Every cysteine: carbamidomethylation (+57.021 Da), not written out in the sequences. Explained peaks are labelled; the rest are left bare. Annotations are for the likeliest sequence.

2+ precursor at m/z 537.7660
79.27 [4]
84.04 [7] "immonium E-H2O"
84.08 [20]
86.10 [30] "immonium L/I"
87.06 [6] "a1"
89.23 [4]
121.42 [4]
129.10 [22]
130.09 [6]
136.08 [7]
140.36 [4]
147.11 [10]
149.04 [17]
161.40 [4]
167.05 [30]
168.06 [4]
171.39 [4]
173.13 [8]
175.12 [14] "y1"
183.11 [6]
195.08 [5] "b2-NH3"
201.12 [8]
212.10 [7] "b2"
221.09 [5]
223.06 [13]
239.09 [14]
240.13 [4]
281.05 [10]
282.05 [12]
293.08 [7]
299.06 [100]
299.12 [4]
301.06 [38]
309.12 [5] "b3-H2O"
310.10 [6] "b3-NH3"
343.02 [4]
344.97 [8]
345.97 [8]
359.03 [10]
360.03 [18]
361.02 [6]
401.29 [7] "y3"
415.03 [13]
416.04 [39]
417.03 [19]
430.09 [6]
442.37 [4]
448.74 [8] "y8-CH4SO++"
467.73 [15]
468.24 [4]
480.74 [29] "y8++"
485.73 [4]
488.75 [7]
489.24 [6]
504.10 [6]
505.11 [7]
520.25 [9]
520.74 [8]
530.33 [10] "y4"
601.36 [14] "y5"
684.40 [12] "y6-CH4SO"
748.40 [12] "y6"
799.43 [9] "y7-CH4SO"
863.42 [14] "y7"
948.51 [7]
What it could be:
* NPDM(+15.99)AELIR | high
Chemical formula: C44H75N13O16S
Calculated mass: 1073.5175 Da
Intensity explained: 25%
Bonds covered: 7 of 8
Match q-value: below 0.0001
Neutral mass: 1073.517 Da
Residues the ladder does not order: none

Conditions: Species of origin: Bacillus atrophaeus ATCC 9372. Sample details: strain: ATCC 9372; material: spores; extract: SDS-PAGE single band, trypsin digest. Protein cleavage by trypsin. The instrument in this experiment was Q Exactive HF.